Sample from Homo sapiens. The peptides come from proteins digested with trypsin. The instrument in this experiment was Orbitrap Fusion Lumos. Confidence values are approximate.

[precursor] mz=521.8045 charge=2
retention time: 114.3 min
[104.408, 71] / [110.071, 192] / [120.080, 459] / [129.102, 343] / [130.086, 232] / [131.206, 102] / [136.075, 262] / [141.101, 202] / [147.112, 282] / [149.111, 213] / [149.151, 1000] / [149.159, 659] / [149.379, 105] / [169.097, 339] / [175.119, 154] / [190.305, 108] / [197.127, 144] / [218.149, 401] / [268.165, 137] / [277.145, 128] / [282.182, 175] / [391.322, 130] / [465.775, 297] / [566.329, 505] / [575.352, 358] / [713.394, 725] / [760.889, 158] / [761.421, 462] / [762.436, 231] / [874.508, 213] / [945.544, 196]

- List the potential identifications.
  1. PALWSLLSR - very high, 99%

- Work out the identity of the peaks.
  761.421 y(6); 575.352 y(5); 169.097 b(2); 874.508 y(7); 141.101 a(2); 945.544 y(8); 282.182 b(3); 175.119 y(1)

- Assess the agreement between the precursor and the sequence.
  The calculated value is m/z 521.8058, and the resulting error is -2.6 ppm.

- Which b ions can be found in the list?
  b2 and b3.

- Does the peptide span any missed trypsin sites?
  Zero missed sites.

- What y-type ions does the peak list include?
  y1, y5, y6, y7 and y8.